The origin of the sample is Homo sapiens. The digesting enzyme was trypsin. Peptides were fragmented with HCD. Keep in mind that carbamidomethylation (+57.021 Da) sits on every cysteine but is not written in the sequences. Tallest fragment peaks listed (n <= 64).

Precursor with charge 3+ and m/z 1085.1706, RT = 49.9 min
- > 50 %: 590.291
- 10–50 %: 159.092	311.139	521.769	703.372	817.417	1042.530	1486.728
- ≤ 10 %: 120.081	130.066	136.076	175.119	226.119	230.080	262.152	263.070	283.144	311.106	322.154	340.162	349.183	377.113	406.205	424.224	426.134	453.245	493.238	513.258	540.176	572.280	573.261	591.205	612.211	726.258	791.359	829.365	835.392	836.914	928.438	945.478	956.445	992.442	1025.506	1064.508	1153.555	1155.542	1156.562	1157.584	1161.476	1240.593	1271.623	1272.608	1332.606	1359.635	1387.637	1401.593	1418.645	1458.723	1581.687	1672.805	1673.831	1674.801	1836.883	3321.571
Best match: YFILDTREDSFVWYM[Oxidation]DNPQNLPSGSSR, probability 0.99
Elemental formula: C145H209N37O47S; Calculated monoisotopic mass: 3252.4822 Da; Error: +2.4 ppm; Bonds covered: 18 of 26; From protein: Pleckstrin homology domain-containing family A member 1 (PLEKHA1, Q9HB21); Location: 29-55; Taxon: Homo sapiens; Order not shown by the fragments: Y1-F2, L4-D9, F11-V12, M15-D16
Ions assigned: y1 = 175.119, y2 = 262.152, y3 = 349.183, y4 = 406.205, y5 = 493.238, y6 = 590.291, y7 = 703.372, y8 = 817.417, y9 = 945.478, y10 = 1042.530, y10++ = 521.769, y11 = 1156.562, y13 = 1418.645, y14 = 1581.687, y14++ = 791.359, b2 = 311.139, b3 = 424.224, b9 = 1153.555, b10 = 1240.593, b12 = 1486.728, b13 = 1672.805, b13++ = 836.914, b21++ = 1332.606, y6-H2O = 572.280, y6-NH3 = 573.261, y10-NH3 = 1025.506, y10-NH3++ = 513.258, a2 = 283.144, a12 = 1458.723, internal PQ = 226.119, internal M[Oxidation]D = 263.070, internal YM[Oxidation] = 311.106, internal NPQ = 340.162, internal M[Oxidation]DN = 377.113, internal YM[Oxidation]D = 426.134, internal PQNL = 453.245, internal YM[Oxidation]DN = 540.176, internal WYM[Oxidation]D = 612.211, immonium F = 120.081, immonium Y = 136.076, immonium W = 159.092